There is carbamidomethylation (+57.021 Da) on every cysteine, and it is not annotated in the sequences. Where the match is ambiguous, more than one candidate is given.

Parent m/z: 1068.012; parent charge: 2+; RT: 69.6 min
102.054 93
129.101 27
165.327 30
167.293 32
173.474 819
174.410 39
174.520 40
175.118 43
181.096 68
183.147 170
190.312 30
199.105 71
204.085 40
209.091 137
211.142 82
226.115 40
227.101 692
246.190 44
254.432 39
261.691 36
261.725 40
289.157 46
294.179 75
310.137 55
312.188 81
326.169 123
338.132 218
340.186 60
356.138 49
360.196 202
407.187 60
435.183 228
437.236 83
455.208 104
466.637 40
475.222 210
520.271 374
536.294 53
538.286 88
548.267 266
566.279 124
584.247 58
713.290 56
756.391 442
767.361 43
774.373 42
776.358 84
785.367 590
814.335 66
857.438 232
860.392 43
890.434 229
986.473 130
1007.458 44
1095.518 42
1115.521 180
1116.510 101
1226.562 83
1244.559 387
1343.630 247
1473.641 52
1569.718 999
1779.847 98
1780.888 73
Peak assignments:
y14: 1569.718
b2: 227.101
y14 2+: 785.367
y7: 756.391
y11: 1244.559
b5-H2O: 548.267
y12: 1343.630
y8: 857.438
y16 2+: 890.434
b4-H2O: 435.183
b3-H2O: 338.132
y4: 475.222
y3: 360.196
y10: 1115.521
internal-PL-CO: 183.147
b2-H2O: 209.091
y9: 986.473
b5: 566.279
internal-PEV: 326.169
internal-PEVE: 455.208
y16: 1779.847
a1: 102.054
y14-H2O 2+: 776.358
internal-PEPL: 437.236
y11-H2O: 1226.562
internal-PL: 211.142
a2: 199.105
internal-EPL: 340.186
internal-PEVEE: 584.247
internal-PEVEEE: 713.290
b3: 356.138
y2: 289.157
y1: 175.118
Leading candidate: EPEPLPEVEEETPAIDANR
Reliability: firm, 99%
Modified residues: none; Calculated monoisotopic mass: 2134.0066 Da; Cleavages seen: 13 of 18; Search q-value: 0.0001; Source protein: Serum deprivation-response-like protein (ROHU_015593, A0A498NNQ1); Position in protein: 195-213; Protein's organism: Labeo rohita

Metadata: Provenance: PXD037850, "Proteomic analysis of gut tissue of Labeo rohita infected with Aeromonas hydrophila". Sample source (organism): Labeo rohita. Sample conditions: material: intestine tissue; treatment: vehicle (PBS injection); time: 48 hours post infection. Digest: trypsin. The instrument in this experiment was Orbitrap Fusion; ions were fragmented by HCD.